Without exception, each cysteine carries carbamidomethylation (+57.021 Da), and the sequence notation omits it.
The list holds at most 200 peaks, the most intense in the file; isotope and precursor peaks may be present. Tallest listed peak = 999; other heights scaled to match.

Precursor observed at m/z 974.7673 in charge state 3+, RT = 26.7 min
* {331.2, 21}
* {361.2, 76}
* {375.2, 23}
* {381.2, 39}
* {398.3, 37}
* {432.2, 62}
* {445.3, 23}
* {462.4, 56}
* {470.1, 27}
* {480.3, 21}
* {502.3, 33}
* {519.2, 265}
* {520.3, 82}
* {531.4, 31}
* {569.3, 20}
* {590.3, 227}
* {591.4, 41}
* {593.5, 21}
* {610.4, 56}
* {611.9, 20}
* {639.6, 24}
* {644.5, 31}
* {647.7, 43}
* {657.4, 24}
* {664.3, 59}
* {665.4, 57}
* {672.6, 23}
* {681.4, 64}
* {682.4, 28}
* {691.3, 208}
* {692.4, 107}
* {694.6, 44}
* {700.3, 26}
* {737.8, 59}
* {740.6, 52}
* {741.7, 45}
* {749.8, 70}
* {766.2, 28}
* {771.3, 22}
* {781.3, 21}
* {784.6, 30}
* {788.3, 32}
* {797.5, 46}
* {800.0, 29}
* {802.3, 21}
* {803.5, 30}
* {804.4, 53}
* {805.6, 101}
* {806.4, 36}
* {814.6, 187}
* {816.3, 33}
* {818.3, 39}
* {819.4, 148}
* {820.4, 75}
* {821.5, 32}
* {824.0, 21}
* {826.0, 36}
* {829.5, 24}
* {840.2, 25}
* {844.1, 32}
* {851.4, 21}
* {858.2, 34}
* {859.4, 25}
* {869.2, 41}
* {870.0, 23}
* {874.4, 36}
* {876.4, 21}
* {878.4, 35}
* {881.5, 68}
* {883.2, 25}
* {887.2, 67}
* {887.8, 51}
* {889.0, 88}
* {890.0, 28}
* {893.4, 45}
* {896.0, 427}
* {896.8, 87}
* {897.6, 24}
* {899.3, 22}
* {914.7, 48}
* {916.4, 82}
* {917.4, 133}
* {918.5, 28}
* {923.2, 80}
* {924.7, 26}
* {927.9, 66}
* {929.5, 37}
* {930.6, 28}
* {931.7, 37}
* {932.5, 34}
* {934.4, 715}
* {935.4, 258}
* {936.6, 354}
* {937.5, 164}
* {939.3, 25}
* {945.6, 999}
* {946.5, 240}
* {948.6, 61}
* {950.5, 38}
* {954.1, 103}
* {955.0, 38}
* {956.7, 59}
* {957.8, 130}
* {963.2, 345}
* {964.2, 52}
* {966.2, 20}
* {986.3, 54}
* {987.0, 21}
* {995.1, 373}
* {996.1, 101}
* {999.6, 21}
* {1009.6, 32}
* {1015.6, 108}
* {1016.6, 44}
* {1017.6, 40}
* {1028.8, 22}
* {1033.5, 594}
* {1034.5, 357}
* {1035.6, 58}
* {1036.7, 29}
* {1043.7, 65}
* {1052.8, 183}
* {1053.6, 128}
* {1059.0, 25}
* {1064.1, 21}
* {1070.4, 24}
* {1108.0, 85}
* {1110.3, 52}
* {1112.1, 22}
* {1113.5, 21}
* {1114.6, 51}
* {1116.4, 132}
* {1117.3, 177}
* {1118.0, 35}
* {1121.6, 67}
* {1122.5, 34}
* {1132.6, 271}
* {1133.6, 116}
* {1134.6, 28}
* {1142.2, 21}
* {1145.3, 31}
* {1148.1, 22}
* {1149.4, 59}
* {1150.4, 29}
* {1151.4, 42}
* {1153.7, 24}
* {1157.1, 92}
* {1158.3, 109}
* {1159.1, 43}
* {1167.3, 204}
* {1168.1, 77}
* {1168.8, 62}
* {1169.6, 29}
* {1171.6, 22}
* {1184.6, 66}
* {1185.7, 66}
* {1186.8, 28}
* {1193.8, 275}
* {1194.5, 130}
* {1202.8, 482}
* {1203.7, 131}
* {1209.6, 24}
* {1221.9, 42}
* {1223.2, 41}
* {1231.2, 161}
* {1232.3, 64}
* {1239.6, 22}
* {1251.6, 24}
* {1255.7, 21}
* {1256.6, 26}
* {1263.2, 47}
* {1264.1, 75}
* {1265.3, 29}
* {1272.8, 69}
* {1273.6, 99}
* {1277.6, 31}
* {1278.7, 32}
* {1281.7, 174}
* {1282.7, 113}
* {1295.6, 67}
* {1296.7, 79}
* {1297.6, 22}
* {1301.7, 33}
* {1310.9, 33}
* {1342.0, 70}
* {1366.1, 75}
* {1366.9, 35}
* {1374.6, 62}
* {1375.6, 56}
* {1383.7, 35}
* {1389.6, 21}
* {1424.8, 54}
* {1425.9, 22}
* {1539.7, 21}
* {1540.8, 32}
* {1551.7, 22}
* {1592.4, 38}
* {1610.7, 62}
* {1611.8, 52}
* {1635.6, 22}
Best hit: QLRPDAPDCDSGADEYVVDQTAGTGER - 0.99
Modified residues: only the fixed ones
Molecular formula: C118H184N36O49S
Explained intensity: 48%
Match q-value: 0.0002
Protein's organism: Mycobacterium tuberculosis
Measured neutral mass: 2921.280 Da
Stretches of unproven order: Q1-R3, P4-D5, P7-D8, C9-A13, D14-E15, G25-R27
Peak annotations: {"361.2": "y3", "398.3": "b3", "519.2": "y5", "520.3": "y5 M+1", "590.3": "y6", "591.4": "y6 M+1", "610.4": "b5", "681.4": "b6", "682.4": "b6 M+1", "691.3": "y7", "814.6": "b15²⁺", "819.4": "y8", "820.4": "y8 M+1", "893.4": "b8", "896.0": "b16²⁺", "916.4": "y9-H2O", "917.4": "y9-NH3", "918.5": "y9-NH3 M+1", "934.4": "y9", "936.6": "b17-H2O²⁺", "945.6": "b17²⁺", "995.1": "b18²⁺", "1015.6": "y19²⁺", "1033.5": "y10", "1034.5": "y10 M+1", "1052.8": "b19²⁺", "1108.0": "b20-NH3²⁺ or b20-H2O²⁺", "1116.4": "b20²⁺", "1132.6": "y11", "1133.6": "y11 M+1", "1157.1": "y22²⁺", "1167.3": "b21²⁺", "1202.8": "b22²⁺", "1231.2": "b23²⁺", "1281.7": "b24²⁺", "1383.7": "b13", "1539.7": "y14"}

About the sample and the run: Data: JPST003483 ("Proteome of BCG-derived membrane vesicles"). This one is from Mycobacterium tuberculosis variant bovis BCG. Recorded for this sample: strain: BCG; material: membrane vesicles; extract: SDS-PAGE in-gel tryptic digest. Protein cleavage by trypsin. For these measurements the instrument was LTQ Orbitrap Velos Pro. Low-resolution MS/MS; allow 0.5 m/z on fragment masses.